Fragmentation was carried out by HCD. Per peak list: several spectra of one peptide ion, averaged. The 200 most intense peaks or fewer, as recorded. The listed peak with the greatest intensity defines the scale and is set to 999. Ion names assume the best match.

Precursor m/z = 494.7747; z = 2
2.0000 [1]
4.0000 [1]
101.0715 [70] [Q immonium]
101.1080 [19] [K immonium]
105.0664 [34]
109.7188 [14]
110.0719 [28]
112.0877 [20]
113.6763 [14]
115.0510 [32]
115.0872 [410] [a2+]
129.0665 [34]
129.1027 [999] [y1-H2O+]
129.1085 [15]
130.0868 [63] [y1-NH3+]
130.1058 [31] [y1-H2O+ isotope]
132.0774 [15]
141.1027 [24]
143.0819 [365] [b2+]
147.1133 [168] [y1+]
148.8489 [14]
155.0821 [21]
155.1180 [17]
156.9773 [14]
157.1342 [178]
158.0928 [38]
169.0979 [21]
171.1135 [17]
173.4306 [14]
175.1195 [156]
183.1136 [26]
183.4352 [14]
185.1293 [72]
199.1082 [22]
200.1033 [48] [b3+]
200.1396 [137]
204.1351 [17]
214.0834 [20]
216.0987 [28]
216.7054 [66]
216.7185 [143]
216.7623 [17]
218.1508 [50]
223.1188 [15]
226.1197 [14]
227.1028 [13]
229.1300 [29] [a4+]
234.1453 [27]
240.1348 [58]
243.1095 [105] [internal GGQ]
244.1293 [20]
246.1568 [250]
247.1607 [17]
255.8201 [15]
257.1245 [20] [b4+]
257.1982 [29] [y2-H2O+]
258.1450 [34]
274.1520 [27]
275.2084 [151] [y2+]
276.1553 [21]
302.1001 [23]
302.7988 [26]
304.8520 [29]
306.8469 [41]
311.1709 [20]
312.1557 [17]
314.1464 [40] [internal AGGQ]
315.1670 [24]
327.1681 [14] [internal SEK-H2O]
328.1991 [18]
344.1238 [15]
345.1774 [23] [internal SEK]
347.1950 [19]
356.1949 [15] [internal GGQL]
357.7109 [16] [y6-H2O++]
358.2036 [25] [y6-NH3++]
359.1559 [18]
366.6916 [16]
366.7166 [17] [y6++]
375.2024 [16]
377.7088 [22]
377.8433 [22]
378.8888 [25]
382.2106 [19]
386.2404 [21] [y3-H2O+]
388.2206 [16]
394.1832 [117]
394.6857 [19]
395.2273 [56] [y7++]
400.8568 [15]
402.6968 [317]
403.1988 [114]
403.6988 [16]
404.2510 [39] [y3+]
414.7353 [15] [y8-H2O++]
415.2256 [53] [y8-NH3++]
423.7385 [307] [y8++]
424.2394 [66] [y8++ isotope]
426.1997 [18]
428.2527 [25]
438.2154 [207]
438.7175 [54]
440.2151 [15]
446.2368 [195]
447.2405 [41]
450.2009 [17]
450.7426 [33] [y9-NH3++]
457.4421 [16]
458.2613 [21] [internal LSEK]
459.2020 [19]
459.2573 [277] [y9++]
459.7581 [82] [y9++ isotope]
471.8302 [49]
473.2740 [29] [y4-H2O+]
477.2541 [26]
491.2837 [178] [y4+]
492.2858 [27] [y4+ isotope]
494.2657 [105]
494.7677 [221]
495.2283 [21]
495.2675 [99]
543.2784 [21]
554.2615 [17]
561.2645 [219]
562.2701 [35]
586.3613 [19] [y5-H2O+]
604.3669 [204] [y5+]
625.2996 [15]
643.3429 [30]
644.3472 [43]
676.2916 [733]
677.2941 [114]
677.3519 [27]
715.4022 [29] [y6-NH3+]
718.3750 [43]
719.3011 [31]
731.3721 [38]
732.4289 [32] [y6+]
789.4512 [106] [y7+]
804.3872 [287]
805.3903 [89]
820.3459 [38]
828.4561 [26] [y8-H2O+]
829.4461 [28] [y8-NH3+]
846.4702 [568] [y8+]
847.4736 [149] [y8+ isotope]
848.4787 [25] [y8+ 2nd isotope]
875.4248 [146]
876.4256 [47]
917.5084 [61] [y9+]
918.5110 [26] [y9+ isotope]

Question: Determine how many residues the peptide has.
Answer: Peptide length = 10 residues.

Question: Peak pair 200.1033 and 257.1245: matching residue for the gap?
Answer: The distance between the peaks is 57.0212, which fits the residue mass of glycine (G), 57.0215.

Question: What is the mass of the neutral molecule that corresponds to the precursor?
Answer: The neutral mass is 987.535 Da, from (m/z − 1.00728) × 2.

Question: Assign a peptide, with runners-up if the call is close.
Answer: AAGGQLSEKK
P(correct): 99%
Close rivals: none close